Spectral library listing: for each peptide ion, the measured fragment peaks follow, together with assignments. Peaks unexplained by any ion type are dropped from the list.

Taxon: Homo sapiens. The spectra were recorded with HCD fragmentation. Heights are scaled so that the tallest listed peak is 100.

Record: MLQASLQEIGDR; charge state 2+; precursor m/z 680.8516
175.12 25 y1
200.10 10 QA internal
217.14 79 a2
242.15 15 LQ internal
245.13 25 b2
347.17 36 y3
373.19 35 b3
444.23 11 b4
460.25 30 y4
549.78 51 y10-H2O^2
589.30 27 y5
700.33 14 y6-NH3
717.36 43 y6
830.44 42 y7
917.47 87 y8
988.51 100 y9
1099.55 25 y10-NH3
1116.57 50 y10
Confidence in the match: firm, 99%

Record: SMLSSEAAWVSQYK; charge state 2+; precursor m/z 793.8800
143.08 19 AA internal
147.11 7 y1
191.09 66 a2
201.12 12 LS internal
217.08 8 SE internal
219.08 100 b2
310.18 19 y2
332.17 33 b3
419.20 11 b4
438.24 14 y3
525.27 77 y4
624.34 42 y5
810.41 56 y6
881.46 36 y7
952.49 58 y8
1063.53 11 y9-H2O
1081.55 36 y9
1168.57 43 y10
1255.59 62 y11
Confidence in the match: good, 90%

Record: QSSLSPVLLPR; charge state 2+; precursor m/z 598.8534
169.13 6 PV-CO internal
175.12 7 y1
197.13 6 PV internal
198.09 14 b2-H2O
201.12 8 SL internal
216.10 10 b2
255.14 10 y2-NH3
272.17 20 y2
285.12 9 b3-H2O
310.21 7 PVL internal
347.73 8 y6^2
385.26 12 y3
486.22 9 b5-NH3
498.34 23 y4
589.85 21 prec-H2O^2
694.46 100 y6
781.49 40 y7
894.58 10 y8
981.61 28 y9
Confidence in the match: firm, 99%

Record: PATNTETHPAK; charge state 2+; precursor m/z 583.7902
141.10 65 a2
147.11 14 y1
169.10 65 b2
270.14 20 b3
315.20 84 y3
499.74 15 y9^2
501.73 8 b10-H2O^2
510.74 8 b10^2
535.26 8 y10^2
553.30 16 y5
574.79 64 prec-H2O^2
682.35 19 y6
783.39 32 y7
834.37 20 b8-H2O
835.36 12 b8-NH3
852.37 25 b8
897.44 31 y8
998.49 100 y9
1069.52 44 y10
Confidence in the match: firm, 99%